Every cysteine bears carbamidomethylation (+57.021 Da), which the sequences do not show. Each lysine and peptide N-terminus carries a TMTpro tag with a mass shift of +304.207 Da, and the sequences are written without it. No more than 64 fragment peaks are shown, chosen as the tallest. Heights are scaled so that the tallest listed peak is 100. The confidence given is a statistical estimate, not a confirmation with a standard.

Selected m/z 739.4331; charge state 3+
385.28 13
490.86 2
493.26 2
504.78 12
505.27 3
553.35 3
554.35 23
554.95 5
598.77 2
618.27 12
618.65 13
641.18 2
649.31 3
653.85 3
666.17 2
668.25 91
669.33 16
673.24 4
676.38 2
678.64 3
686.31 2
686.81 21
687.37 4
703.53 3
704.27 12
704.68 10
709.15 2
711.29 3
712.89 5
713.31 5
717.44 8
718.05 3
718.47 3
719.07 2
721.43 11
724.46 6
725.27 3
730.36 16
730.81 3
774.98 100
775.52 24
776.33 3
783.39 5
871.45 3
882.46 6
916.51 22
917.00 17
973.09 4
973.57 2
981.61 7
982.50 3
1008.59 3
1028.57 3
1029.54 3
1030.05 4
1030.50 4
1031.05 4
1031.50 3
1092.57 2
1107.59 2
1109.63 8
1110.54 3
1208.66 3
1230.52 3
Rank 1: RPVITHVQVVDPADLPR [almost certain, 99%]
Chemical formula: C93[13C]7H167N27[15N]2O27; Calculated mass: 2215.2762 Da; Bond coverage: 8 of 16; Source protein: Exoenzymes regulatory protein AepA in lipid-linked oligosaccharide synthesis cluster (KY5_0439c, A0A291Q1R6); Location: 365-381; Taxon: Streptomyces formicae
Annotated peaks:
385.28: y3
504.78: b6++
553.35: y5-H2O
554.35: y5-NH3 or b7++
618.65: b8++
668.25: y6 or b9++
717.44: b10++
774.98: b11++
783.39: y7
882.46: y8
916.51: b14++
973.09: b15++
981.61: y9
982.50: y9 iso1
1008.59: b6
1109.63: y10
1110.54: y10 iso1
1208.66: y11

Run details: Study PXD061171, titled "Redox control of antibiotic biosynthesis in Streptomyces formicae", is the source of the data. The sample was prepared from Streptomyces formicae. Digestion protease: trypsin. The mass spectrometer used was Orbitrap Eclipse, with CID as the fragmentation method. Fragment tolerance: 0.5 m/z.